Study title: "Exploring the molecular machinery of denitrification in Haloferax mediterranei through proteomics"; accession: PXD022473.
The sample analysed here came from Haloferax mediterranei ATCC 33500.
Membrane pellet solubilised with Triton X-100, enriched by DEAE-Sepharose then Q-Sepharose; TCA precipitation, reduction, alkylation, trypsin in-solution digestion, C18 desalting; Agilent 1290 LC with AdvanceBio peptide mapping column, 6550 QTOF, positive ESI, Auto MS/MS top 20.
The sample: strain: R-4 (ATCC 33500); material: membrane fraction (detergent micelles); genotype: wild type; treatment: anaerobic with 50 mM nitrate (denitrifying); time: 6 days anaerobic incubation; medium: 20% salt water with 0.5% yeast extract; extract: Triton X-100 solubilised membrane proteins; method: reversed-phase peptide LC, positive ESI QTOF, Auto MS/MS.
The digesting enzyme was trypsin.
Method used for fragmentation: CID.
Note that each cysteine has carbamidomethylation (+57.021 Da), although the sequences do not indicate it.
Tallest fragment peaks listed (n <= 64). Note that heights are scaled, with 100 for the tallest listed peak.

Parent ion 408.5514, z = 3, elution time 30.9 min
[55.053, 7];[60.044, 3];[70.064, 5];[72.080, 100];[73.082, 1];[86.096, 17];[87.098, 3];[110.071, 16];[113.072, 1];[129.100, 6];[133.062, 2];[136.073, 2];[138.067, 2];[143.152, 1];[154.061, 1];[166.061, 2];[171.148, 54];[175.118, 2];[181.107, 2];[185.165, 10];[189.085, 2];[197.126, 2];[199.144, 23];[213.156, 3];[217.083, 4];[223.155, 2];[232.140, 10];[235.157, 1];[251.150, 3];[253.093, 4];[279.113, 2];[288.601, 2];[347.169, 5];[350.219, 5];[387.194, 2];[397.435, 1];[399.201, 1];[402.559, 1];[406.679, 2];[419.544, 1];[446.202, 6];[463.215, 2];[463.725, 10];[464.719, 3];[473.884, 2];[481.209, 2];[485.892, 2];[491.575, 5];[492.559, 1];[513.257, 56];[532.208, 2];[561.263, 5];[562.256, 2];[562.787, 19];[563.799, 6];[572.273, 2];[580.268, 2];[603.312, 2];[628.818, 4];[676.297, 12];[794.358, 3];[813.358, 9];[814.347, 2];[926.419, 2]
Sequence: VVVIHDDVN[Deamidated]GR
Assignment confidence: firm
Modifications: deamidation on N9; Formula: C52H86N16O18; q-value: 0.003; Species: Haloferax mediterranei
Annotation:
imm. V	72.080
imm. L/I	86.096
imm. L/I isotope	87.098
imm. H	110.071
a(2)	171.148
y(1)	175.118
b(2)	199.144
int. IH-28	223.155
y(2)	232.140
int. IH	251.150
int. HD	253.093
y(3)	347.169
int. VIH	350.219
y(8)^2	463.725
y(9)^2	513.257
y(5)	561.263
y(10)^2	562.787
y(6)	676.297
y(7)	813.358
y(8)	926.419